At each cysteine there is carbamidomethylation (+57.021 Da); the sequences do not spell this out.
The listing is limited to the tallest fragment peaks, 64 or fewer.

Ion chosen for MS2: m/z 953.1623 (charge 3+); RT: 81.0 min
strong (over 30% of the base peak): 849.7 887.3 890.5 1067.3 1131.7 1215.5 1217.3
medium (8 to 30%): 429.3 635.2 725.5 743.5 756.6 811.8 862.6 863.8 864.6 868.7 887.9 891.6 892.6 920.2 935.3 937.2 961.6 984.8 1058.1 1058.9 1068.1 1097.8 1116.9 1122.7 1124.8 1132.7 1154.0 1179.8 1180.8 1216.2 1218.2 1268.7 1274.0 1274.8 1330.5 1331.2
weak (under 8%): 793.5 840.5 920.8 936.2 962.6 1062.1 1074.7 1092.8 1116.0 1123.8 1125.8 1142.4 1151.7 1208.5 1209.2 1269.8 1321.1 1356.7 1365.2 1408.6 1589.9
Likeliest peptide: VVILGQDPYHGPNQAHGLAFSVQPNAK, near certain
Modified residues: none
Formula: C129H197N37O37
Calculated monoisotopic mass: 2856.4671 Da
Precursor mass error: -0.7 ppm
Matched intensity: 69%
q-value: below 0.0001
Protein match: Uracil-DNA glycosylase (ung, A6QEN4)
Position in protein: 53-79
Organism: Staphylococcus aureus
Peak assignments: 1067.3 y20^2 | 1217.3 y23^2 | 887.3 y25^3 | 1215.5 b23^2 | 849.7 y24^3 | 1131.7 y11 | 890.5 y8 | 1274.0 y24^2 | 868.7 y17^2 | 1330.5 y25^2 | 811.8 y23^3 | 1124.8 y21^2 | 892.6 b17^2 | 984.8 b19^2 | 1122.7 b10 | 429.3 y4 | 725.5 b7 or y7-H2O | 961.6 y9 | 937.2 y18^2 | 1179.8 b11 or y22-H2O^2 | 920.2 y26^3 | 1058.1 b20^2 or y20-H2O^2 | 1132.7 y11 13C | 743.5 y7 | 1268.7 y12 | 891.6 y8 13C | 1092.8 b21-H2O^2 | 1074.7 y10 | 1142.4 b22-H2O^2 | 962.6 y9 13C | 1123.8 b10 13C | 1589.9 b15 | 1269.8 y12 13C

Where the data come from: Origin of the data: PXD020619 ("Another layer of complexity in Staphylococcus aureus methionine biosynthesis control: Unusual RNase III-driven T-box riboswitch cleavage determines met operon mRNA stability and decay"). Sample source (organism): Staphylococcus aureus subsp. aureus str. Newman. Recorded for this sample: strain: Newman; material: cells; medium: chemically defined medium without methionine; treatment: methionine addition after methionine deprivation; dose: 10 mM methionine; time: 240 min after methionine addition; method: Orbitrap Elite, label-free. enzyme=trypsin. Fragmentation was done with CID. Fragment tolerance: 0.5 m/z.